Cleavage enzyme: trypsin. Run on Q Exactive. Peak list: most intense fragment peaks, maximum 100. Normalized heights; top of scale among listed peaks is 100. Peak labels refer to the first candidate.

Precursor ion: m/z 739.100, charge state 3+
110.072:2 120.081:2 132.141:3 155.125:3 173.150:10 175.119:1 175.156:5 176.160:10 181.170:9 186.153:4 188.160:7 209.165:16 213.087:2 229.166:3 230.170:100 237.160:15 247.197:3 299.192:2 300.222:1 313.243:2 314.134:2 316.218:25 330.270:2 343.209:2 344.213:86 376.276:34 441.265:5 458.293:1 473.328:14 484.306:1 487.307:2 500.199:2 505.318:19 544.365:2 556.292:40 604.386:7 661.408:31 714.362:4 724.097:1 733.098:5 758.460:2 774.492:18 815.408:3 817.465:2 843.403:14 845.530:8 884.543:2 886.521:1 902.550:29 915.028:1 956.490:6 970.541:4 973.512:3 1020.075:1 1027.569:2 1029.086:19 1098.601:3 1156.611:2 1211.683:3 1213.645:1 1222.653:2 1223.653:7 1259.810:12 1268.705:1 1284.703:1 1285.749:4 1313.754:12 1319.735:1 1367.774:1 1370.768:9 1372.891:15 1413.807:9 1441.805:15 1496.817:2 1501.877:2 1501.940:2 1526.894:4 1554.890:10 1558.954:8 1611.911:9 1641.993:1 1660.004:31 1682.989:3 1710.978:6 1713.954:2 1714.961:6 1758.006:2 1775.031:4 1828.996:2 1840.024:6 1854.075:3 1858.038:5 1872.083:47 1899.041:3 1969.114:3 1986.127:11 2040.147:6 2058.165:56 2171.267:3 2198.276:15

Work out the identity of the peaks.
internal PD 213.087, whole tag 230.170, internal PDT 314.134, a1 316.218, b1 344.213, y1 376.276, b2 441.265, y2-H2O 487.307, internal PDTGE 500.199, y2 505.318, b3 556.292, y3 604.386, y4 661.408, b5 714.362, parent-H2O^3 733.098, y5 774.492, a6 815.408, b6 843.403, y6 845.530, y7-H2O 884.543, y7 902.550, b7 956.490, y8 1259.810, a8 1285.749, b8 1313.754, b9 1370.768, y9 1372.891, a10 1413.807, b10 1441.805, y10 1501.940, a11 1526.894, b11 1554.890, y11 1558.954, b12 1611.911, y12-H2O 1641.993, y12 1660.004, a13 1682.989, b13 1710.978, y13-NH3 1758.006, y13 1775.031, b14 1840.024, y14-H2O 1854.075, y14 1872.083

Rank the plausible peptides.
[TMT6plex]-NPDTGELK[TMT6plex]GALGVEK[TMT6plex]
Certainty: very high, 99%